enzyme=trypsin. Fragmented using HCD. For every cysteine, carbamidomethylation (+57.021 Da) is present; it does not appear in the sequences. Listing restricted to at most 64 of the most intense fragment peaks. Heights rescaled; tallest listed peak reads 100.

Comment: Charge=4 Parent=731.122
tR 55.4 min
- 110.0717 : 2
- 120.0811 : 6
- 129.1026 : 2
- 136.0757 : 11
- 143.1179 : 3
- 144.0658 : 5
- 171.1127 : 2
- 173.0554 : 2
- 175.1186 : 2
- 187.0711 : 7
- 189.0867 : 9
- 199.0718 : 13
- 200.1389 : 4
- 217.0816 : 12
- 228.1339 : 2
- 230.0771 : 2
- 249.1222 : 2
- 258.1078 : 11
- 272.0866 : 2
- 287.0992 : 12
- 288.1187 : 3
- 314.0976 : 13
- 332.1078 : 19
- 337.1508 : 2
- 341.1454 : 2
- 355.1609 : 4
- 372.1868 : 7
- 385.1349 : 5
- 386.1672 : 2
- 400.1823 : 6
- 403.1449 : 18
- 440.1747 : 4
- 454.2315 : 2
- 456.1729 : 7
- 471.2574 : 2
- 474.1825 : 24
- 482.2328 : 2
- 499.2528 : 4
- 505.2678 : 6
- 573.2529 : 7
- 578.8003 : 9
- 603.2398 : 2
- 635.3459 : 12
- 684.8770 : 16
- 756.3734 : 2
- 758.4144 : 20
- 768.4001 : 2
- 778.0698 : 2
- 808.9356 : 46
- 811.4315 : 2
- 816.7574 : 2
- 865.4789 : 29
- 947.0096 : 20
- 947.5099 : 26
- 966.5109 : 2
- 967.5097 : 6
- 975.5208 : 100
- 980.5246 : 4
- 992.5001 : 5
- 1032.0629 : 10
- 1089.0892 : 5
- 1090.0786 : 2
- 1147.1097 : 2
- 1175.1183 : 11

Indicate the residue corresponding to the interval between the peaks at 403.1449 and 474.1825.
The observed gap, 71.0376, agrees with the residue mass of alanine (A), 71.0371.

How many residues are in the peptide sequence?
The peptide is 27 residues long.

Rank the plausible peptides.
DTDAAVGDNIGYITFVLFPRHTNASAR
Probability correct: 99%

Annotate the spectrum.
y1 175.12
y7 756.37
y9++ 505.27
y10++ 578.80
y11++ 635.35
y12++ 684.88
y13++ 758.41
y14++ 808.94
y15++ 865.48
y16++ 947.01
y17++ 975.52
y18++ 1032.06
y19++ 1089.09
y21++ 1175.12
y22+++ 816.76
b2 217.08
b3 332.11
b4 403.14
b5 474.18
b6 573.25
y9-NH3 992.50
y17-H2O++ 966.51
b2-H2O 199.07
b3-H2O 314.10
b4-H2O 385.13
b5-H2O 456.17
a2 189.09
AV-CO internal 143.12
AV internal 171.11
GD internal 173.06
DA internal 187.07
NI-CO internal 200.14
NI internal 228.13
DN internal 230.08
TF internal 249.12
DAA internal 258.11
GDN internal 287.10
TDA internal 288.12
VGDN internal 386.17
GDNI internal 400.18
immonium H 110.07
immonium F 120.08
immonium Y 136.08
y16++ isotope 947.51

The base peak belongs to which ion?
The ion y17++ gives the peak at m/z 975.5208; it corresponds to the last 17 residues (GYITFVLFPRHTNASAR), charge 2+.

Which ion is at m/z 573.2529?
The signal at m/z 573.2529 corresponds to b6, namely the first 6 residues (DTDAAV), charge 1+.

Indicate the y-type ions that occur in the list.
y1, y7, y9, y10, y11, y12, y13, y14, y15, y16, y17, y18, y19, y21 and y22.